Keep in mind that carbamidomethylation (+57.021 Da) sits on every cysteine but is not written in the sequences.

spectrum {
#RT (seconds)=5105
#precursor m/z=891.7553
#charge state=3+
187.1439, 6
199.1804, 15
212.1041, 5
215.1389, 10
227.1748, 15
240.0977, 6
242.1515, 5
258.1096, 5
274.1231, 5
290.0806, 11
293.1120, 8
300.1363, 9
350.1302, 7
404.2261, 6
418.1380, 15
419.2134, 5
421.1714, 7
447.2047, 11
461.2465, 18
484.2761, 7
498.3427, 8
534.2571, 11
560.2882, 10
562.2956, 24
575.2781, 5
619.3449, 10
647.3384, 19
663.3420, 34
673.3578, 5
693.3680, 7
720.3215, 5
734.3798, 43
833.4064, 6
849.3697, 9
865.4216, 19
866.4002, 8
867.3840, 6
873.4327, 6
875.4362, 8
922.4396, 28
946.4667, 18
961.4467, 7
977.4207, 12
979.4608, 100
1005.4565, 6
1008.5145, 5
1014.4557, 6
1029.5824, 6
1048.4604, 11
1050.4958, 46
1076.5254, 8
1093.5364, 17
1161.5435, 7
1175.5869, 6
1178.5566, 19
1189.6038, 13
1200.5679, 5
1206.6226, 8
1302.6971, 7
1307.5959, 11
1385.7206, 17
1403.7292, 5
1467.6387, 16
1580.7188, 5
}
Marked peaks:
* 404.2261 = y3 +TQR
* 461.2465 = y4 +G
* 562.2956 = y5 +T
* 663.3420 = y6 +T
* 734.3798 = y7 +A
* 865.4216 = y8 +M
* 922.4396 = y9 +G
* 979.4608 = y10 +G
* 1050.4958 = y11 +A
* 1178.5566 = y12 +Q
* 1307.5959 = y13 +E
* 1467.6387 = y14 +C
* 1580.7188 = y15 +I
* 227.1748 = b2 +LL
* 647.3384 = b6
* 875.4362 = b8 +PM
* 946.4667 = b9 +A
* 1093.5364 = b10 +F
* 1206.6226 = b11 +I
* 961.4467 = y10-H2O
* 1161.5435 = y12-NH3
* 1005.4565 = y19-NH3^2
* 199.1804 = a2
* 619.3449 = a6
* 240.0977 = internal EQ-H2O
* 258.1096 = internal EQ
* 274.1231 = internal IC
* 290.0806 = internal CE
* 293.1120 = internal YE
* 300.1363 = internal APM
* 418.1380 = internal CEQ
* 421.1714 = internal YEGA
* 447.2047 = internal PMAF
* 560.2882 = internal PMAFI
* 720.3215 = internal PMAFIC
Possible identities:
- LLYEGAPMAFICEQAGGMATTGTQR: almost certain
Theoretical neutral mass: 2672.2397 Da
Error: +1.6 ppm
Bonds covered: 17 of 24
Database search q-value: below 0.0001
From protein: fructose-bisphosphatase (FBP, D8LLS2)
Residues: 346-370

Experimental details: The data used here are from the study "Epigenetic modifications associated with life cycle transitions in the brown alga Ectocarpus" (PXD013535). Species of origin: Ectocarpus siliculosus. Sample details: strain: Ec32; material: histones from isolated nuclei; extract: acid-extracted histones, SDS-PAGE gel band, protease digest. The protease used was trypsin. Fragmentation by HCD; spectra measured on Q Exactive HF-X.